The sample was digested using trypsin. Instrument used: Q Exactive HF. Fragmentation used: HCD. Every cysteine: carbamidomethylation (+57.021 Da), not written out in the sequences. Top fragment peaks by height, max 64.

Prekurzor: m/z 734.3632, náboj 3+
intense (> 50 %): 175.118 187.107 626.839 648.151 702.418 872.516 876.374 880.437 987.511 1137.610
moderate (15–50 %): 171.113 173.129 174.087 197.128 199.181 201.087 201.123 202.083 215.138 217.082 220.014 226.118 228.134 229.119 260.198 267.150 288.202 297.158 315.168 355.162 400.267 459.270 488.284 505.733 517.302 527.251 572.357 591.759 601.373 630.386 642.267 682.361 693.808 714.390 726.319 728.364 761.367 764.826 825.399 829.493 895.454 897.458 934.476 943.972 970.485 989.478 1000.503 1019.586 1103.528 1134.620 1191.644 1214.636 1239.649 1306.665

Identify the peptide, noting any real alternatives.
NSLKEAN[Deamidated]HDGDFGITLAELR (prob. 90%)

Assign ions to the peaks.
[(174.087, "a2"), (175.118, "y1"), (202.083, "b2"), (288.202, "y2"), (297.158, "b3-H2O"), (315.168, "b3"), (488.284, "y4"), (505.733, "b9^2+"), (591.759, "b11^2+"), (601.373, "y5"), (693.808, "b13^2+"), (702.418, "y6"), (728.364, "precursor-H2O^3+"), (872.516, "y8"), (943.972, "y17^2+"), (1000.503, "y18^2+"), (1019.586, "y9"), (1134.620, "y10"), (1191.644, "y11"), (1306.665, "y12")]